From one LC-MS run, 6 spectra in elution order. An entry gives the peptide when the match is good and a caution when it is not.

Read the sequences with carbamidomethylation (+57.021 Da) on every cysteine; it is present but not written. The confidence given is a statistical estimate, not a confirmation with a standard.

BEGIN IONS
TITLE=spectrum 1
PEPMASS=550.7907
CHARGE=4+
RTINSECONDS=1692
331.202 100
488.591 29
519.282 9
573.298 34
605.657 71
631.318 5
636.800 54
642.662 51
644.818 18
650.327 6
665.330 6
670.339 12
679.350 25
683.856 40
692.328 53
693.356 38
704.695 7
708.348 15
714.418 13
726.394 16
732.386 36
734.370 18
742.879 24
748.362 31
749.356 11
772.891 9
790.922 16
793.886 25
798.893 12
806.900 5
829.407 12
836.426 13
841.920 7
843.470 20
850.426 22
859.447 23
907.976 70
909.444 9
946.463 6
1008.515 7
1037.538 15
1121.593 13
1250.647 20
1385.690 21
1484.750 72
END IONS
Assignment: ASVQPHELSTLGHEGNIVPSK
Confidence in the match: high
Next best: n/a
Chemical formula: C95H154N28O32
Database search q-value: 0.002
Measured neutral mass: 2199.134 Da
Peptide ends: one end was not made by the enzyme
Peak labels:
- y3, 331.202
- y7, 714.418
- y8, 843.470
- y10, 1037.538
- y10^2, 519.282
- y14^2, 726.394
- y15^2, 790.922
- y16^2, 859.447
- y16^3, 573.298
- y17^2, 907.976
- y17^3, 605.657
- b7, 749.356
- b13^2, 679.350
- b16^2, 829.407
- y16-H2O^2, 850.426
- b13-H2O^2, 670.339
- int PHELST, 665.330

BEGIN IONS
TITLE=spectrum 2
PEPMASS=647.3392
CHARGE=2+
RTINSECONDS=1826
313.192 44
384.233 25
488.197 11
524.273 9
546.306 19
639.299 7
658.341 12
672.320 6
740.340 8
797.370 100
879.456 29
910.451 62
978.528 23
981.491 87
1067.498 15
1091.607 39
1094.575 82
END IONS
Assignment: AQIAIGTDDVYK
Confidence in the match: very high
Next best: n/a
Chemical formula: C57H92N14O20
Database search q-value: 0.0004
Measured neutral mass: 1292.664 Da
Peptide ends: one end was not made by the enzyme
Peak labels:
- y4, 524.273
- y5, 639.299
- y7, 797.370
- y8, 910.451
- y9, 981.491
- y10, 1094.575
- b3, 313.192

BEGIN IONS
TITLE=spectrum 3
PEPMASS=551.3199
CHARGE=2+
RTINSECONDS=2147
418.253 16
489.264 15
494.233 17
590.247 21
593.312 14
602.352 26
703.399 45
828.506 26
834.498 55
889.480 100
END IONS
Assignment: LVWTLDQVK
Confidence in the match: very high
Next best: n/a
Chemical formula: C52H84N12O14
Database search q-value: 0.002
Measured neutral mass: 1100.625 Da
Peptide ends: one end was not made by the enzyme
Peak labels:
- y4, 489.264
- y5, 602.352
- y6, 703.399
- y7, 889.480

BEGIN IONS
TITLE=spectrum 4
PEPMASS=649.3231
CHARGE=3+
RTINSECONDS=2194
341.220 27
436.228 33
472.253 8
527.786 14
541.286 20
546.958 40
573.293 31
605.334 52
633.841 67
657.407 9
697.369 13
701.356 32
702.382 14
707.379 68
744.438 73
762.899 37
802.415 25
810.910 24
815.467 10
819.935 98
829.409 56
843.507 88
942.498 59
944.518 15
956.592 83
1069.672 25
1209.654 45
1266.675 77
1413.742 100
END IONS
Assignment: CFPQFGPGLIQQHGFGR
Confidence in the match: very high
Next best: n/a
Chemical formula: C89H128N26O22S
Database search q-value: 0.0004
Measured neutral mass: 1944.947 Da
Peptide ends: one end was not made by the enzyme
Peak labels:
- y4, 436.228
- y5, 573.293
- y6, 701.356
- y7, 829.409
- y8, 942.498
- y11, 1209.654
- y11^2, 605.334
- y12, 1266.675
- y12^2, 633.841
- y13, 1413.742
- y13^2, 707.379
- y15^2, 819.935
- y15^3, 546.958
- y14-NH3^2, 762.899

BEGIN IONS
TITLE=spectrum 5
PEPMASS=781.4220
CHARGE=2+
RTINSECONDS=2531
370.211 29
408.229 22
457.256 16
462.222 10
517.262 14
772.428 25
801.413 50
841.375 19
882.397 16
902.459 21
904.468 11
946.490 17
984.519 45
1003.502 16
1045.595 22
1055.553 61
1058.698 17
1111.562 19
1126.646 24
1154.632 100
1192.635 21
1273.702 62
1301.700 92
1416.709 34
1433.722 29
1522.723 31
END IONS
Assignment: [+27.9949]-DLLFVRPDAVFNK
Confidence in the match: low
Next best: n/a
Measured neutral mass: 1560.829 Da
Peak labels:
- y3, 408.229
- y9, 1045.595
- y10, 1192.635
- b4, 517.262
- b6, 772.428
- b8, 984.519
- b9, 1055.553
- b10, 1154.632
- b11, 1301.700
- a11, 1273.702

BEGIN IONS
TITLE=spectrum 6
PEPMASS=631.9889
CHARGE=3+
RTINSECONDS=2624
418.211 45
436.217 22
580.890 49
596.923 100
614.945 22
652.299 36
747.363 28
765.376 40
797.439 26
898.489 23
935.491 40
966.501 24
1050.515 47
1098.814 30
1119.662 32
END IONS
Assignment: SSVAEGLTVDGILESW[+31.9898]AK
Confidence in the match: low
Next best: n/a
Measured neutral mass: 1892.945 Da
Peak labels:
- y3, 436.217
- y5, 652.299
- y6, 765.376
- y8, 935.491
- y9, 1050.515
- y3-H2O, 418.211
- y6-H2O, 747.363

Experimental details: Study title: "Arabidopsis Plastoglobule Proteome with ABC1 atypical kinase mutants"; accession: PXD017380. Derived from Arabidopsis thaliana. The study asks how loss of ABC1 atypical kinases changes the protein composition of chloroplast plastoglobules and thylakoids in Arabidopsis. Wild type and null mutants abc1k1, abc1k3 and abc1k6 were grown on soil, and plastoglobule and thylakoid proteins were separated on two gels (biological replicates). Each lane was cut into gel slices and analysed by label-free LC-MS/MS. Recorded for this sample: strain: Col-0; time: 2.5 weeks growth; medium: soil, 16 hour photoperiod. Proteolysis: trypsin. Mass spectrometer used: Q Exactive.